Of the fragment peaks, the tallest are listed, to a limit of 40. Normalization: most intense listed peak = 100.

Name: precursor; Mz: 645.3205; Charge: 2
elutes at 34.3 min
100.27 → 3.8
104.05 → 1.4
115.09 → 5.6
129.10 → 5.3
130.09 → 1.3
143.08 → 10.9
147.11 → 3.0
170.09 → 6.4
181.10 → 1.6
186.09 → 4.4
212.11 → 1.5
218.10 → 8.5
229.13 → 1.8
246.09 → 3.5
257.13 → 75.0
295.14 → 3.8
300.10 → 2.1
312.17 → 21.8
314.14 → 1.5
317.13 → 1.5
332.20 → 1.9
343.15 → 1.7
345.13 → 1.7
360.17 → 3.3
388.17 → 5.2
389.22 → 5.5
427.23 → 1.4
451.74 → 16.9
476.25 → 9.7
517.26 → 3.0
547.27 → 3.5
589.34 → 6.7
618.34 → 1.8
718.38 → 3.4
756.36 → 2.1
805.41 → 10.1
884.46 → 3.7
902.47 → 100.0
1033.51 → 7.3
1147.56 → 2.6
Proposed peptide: AANMPSELSGGQK [near certain, 99%]
Mods: none; Molecular formula: C52H88N16O20S; Explained intensity: 86%; Backbone bonds with an ion: 10 of 12; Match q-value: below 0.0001; Order taken from the database: G11-Q12
Labelled peaks: {"imm(M)": 104.05, "a2+": 115.09, "y1-H2O+": 129.10, "y1-NH3+": 130.09, "b2+": 143.08, "y1+": 147.11, "AN internal": 186.09, "NM-CO internal": 218.10, "a3+": 229.13, "NM internal": 246.09, "b3+": 257.13, "PSE internal": 314.14, "ANM internal": 317.13, "y3+": 332.20, "NMP internal": 343.15, "a4+": 360.17, "b4+": 388.17, "y4+": 389.22, "PSEL internal": 427.23, "y9++": 451.74, "y5+": 476.25, "y10++": 517.26, "y6+": 589.34, "y7+": 718.38, "y8+": 805.41, "y9-H2O+": 884.46, "y9+": 902.47, "y10+": 1033.51, "y11+": 1147.56}

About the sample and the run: Sample details: material: bacterial cells; medium: meat simulation medium; time: exponential growth phase. The peptides come from proteins digested with trypsin. Fragmentation: HCD; instrument: Q Exactive HF-X.